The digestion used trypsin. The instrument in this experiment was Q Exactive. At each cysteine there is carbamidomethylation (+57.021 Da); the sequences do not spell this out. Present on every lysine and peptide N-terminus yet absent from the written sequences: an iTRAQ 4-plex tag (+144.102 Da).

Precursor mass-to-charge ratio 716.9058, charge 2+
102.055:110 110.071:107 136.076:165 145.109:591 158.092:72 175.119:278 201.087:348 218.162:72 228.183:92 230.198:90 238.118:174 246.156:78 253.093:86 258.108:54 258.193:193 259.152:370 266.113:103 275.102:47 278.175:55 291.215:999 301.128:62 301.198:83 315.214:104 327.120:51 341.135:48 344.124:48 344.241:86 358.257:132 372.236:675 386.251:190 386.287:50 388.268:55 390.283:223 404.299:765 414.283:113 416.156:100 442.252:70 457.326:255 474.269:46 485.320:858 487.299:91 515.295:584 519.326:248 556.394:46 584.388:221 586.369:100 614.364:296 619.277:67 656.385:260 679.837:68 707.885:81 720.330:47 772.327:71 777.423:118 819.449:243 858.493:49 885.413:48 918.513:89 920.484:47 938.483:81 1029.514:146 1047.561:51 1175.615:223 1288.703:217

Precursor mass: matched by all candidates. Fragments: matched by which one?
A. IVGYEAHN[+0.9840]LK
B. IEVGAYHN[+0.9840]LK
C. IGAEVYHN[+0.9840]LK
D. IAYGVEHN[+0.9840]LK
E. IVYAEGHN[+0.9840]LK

Result: C, IGAEVYHN[+0.9840]LK. Count of matched b and y ions: 9 for A, 10 for B, 15 for C, 8 for D and 8 for E.

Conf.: 0.99
Peak assignments: E immonium (102.055), H immonium (110.071), Y immonium (136.076), tag ion (145.109), int(AE) (201.087), a1 (230.198), int(HN[+0.9840]) (253.093), int(GAE) (258.108), b1 (258.193), y1 (291.215), int(YH) (301.128), b2 (315.214), a3 (358.257), b3 (386.251), y2-H2O (386.287), y2 (404.299), int(YHN[+0.9840]) (416.156), a4 (487.299), b4 (515.295), y3 (519.326), a5 (586.369), b5 (614.364), y4 (656.385), b6 (777.423), y5 (819.449), y6 (918.513), b8 (1029.514), y7 (1047.561), y9 (1175.615)